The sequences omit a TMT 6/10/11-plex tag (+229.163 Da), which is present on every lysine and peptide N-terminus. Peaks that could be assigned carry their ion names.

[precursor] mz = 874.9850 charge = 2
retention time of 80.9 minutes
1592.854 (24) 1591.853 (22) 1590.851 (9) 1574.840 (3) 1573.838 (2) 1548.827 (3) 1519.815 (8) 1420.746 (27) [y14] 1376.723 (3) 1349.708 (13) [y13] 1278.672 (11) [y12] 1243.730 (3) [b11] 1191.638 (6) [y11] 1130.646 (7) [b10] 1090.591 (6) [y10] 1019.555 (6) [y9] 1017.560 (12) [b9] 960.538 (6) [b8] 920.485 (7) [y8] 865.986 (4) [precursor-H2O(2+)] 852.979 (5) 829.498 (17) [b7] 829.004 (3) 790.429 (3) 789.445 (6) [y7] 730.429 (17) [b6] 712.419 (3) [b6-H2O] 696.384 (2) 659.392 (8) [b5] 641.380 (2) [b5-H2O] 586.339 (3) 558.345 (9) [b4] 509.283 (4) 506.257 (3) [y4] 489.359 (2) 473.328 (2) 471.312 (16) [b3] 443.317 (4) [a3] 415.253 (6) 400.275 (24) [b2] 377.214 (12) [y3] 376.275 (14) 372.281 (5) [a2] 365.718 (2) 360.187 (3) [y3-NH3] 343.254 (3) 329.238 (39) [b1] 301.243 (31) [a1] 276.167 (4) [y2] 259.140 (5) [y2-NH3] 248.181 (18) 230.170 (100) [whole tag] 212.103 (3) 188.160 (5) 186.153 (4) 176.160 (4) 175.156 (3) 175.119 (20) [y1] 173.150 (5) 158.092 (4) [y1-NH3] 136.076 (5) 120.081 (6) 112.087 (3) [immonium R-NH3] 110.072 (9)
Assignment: VAASTAVMGLIETTR (99%)
PTMs: only the fixed ones
Chemical formula: C72[13C]4H134N19[15N]O24S
Intensity explained: 70%
Bond coverage: 14 of 14
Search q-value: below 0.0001
Species: Equus caballus
Neutral mass: 1747.955 Da
Residues the ladder does not order: none

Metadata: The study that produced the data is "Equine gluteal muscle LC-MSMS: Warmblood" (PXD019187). The sample analysed here came from Equus caballus. The sample: strain: Warmblood; material: gluteus medius muscle; mixed groups: myofibrillar myopathy and control horses in one TMT10 set; extract: RIPA buffer protein extract, tryptic peptides. Proteins were proteolysed with trypsin. The instrument was Q Exactive HF.